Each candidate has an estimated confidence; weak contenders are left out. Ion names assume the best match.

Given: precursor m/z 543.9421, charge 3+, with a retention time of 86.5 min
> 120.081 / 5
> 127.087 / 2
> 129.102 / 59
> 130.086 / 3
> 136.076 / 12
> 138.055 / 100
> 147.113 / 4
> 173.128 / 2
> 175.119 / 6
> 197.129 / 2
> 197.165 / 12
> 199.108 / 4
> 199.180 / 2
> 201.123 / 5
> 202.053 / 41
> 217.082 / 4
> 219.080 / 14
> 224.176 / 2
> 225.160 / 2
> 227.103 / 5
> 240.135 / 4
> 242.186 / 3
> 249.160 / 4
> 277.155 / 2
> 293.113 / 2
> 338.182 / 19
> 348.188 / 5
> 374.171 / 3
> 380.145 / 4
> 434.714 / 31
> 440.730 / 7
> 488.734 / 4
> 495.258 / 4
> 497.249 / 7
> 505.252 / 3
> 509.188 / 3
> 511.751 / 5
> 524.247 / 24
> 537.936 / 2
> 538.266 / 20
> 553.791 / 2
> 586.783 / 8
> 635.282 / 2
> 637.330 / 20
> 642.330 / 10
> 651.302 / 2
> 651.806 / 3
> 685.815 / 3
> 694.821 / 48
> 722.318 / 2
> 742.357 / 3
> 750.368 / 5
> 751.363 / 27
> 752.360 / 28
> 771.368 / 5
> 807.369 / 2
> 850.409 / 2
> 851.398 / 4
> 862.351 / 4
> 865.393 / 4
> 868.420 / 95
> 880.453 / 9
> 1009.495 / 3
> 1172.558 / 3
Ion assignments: 175.119 = y1 +R, 338.182 = y2 +Y, 524.247 = y4 +GE, 637.330 = y5 +L, 752.360 = y6 +D, 880.453 = y7 +K, 440.730 = y7^2+, 1009.495 = y8 +E, 505.252 = y8^2+, 1172.558 = y9 +Y, 586.783 = y9^2+, 651.302 = y10^2+ +E, 694.821 = y11^2+ +S, 751.363 = y12^2+ +I, 242.186 = b2 +KI, 750.368 = b6, 497.249 = b8^2+ +KD, 553.791 = b9^2+ +L, 685.815 = y11-H2O^2+, 742.357 = y12-H2O^2+, 224.176 = b2-H2O, 225.160 = b2-NH3, 488.734 = b8-NH3^2+, 537.936 = precursor-H2O^3+, 538.266 = precursor-NH3^3+, 380.145 = internal-SEY, 509.188 = internal-SEYE, 136.076 = immonium Y, 651.806 = y10^2+ iso1
Top hit: KISEYEKDLGEYR, 99%
Chemical formula: C72H112N18O25
Precursor mass error: -0.1 ppm
Intensity explained: 38%
Cleavages seen: 11 of 12
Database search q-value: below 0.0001
Source protein: Kinesin heavy chain (Khc, P17210)
Species: Drosophila melanogaster
Precursor neutral mass: 1628.804 Da
Likely also present: AM(ox)PEFFNSK [z=2] - 147.113 = y1, 219.080 = b2, 348.188 = y3, 495.258 = y4, 771.368 = y6, 868.420 = y7

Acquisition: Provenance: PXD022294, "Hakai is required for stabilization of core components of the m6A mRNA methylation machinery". Species sampled: Drosophila melanogaster. For digestion, trypsin was used. Recorded with HCD fragmentation (instrument: Q Exactive Plus).